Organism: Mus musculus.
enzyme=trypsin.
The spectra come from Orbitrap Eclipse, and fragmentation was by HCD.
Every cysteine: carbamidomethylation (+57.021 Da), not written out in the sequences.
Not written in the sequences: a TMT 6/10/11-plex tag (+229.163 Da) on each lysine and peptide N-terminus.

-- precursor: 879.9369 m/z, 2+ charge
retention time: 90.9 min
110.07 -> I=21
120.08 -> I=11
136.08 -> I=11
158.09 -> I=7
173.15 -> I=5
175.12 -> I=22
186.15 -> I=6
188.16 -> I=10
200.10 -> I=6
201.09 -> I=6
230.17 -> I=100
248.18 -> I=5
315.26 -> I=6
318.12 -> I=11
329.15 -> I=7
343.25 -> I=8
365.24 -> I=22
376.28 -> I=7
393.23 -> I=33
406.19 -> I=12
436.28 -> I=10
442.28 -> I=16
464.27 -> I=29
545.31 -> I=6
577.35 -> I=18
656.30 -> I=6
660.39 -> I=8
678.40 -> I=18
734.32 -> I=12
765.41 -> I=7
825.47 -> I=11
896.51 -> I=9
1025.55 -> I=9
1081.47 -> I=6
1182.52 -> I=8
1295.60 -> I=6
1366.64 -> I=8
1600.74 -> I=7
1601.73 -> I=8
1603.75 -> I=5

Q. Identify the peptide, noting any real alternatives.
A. YALTFAEAQEACR
ID confidence: 99%
Runners-up: none found

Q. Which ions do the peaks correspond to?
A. 230.17 = tag ion, 393.23 = b1, 464.27 = b2, 175.12 = y1, 365.24 = a1, 678.40 = b4, 577.35 = b3, 406.19 = y3, 734.32 = y6, 136.08 = imm. Y, 318.12 = y2-NH3, 120.08 = imm. F, 825.47 = b5, 436.28 = a2, 896.51 = b6, 1025.55 = b7, 1366.64 = y12, 660.39 = b4-H2O, 1182.52 = y10, 329.15 = int. EAQ, 158.09 = y1-NH3, 1081.47 = y9, 201.09 = int. AE, 1295.60 = y11, 200.10 = int. AQ